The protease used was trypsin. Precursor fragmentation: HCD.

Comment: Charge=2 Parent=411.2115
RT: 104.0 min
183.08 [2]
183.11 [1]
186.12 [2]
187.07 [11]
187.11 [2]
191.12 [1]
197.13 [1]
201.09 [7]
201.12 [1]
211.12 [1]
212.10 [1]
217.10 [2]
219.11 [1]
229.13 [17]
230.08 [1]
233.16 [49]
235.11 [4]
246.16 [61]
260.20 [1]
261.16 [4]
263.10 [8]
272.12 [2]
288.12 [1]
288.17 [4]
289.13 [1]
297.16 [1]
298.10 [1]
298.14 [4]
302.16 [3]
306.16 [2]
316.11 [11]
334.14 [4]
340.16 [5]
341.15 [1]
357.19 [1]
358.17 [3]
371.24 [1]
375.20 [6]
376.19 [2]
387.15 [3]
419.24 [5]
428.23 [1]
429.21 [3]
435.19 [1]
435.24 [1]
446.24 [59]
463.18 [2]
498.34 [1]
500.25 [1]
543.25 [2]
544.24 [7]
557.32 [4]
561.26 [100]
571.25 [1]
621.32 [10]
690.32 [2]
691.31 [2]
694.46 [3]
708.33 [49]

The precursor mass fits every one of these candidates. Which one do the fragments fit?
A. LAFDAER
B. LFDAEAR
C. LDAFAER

B: LFDAEAR. Matches among the b and y ions: 2 for A, 7 for B and 3 for C.

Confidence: secure, 99%
Interpreted peaks:
* 183.08 = internal-AE-H2O
* 187.07 = internal-DA
* 201.09 = internal-AE
* 229.13 = y2-NH3
* 233.16 = a2
* 235.11 = internal-FD-CO
* 246.16 = y2
* 261.16 = b2
* 263.10 = internal-FD
* 272.12 = internal-AEA
* 298.10 = internal-DAE-H2O
* 316.11 = internal-DAE
* 334.14 = internal-FDA
* 357.19 = y3-H2O
* 358.17 = b3-H2O
* 375.20 = y3
* 376.19 = b3
* 387.15 = internal-DAEA
* 428.23 = y4-H2O
* 429.21 = b4-H2O
* 446.24 = y4
* 463.18 = internal-FDAE
* 543.25 = y5-H2O
* 544.24 = y5-NH3
* 561.26 = y5
* 690.32 = y6-H2O
* 691.31 = y6-NH3
* 708.33 = y6